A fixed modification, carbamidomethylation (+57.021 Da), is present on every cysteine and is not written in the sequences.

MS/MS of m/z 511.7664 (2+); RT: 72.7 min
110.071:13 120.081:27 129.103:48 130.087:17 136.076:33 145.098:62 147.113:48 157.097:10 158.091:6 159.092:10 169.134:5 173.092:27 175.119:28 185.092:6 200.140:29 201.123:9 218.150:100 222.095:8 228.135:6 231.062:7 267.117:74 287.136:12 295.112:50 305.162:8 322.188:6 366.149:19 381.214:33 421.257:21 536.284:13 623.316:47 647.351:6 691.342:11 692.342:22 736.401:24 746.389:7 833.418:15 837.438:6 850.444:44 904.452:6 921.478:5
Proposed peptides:
1. TANLSDVFR	high, 99%
Chemical formula: C44H71N13O15
Theoretical neutral mass: 1021.5193 Da
Precursor mass error: -1.0 ppm
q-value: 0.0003
Measured neutral mass: 1021.518 Da
Peak assignments: 120.081 imm F | 145.098 a2 | 158.091 y1-NH3 | 173.092 b2 | 175.119 y1 | 287.136 b3 | 305.162 y2-NH3 | 322.188 y2 | 421.257 y3 | 536.284 y4 | 623.316 y5 | 736.401 y6 | 833.418 y7-NH3 | 850.444 y7 | 904.452 y8-NH3 | 921.478 y8

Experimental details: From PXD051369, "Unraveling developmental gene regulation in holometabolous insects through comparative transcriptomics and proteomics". The sample originates from Bombyx mori. Proteolysis: trypsin. Peptides were fragmented with HCD and the spectra were recorded on Orbitrap Exploris 480.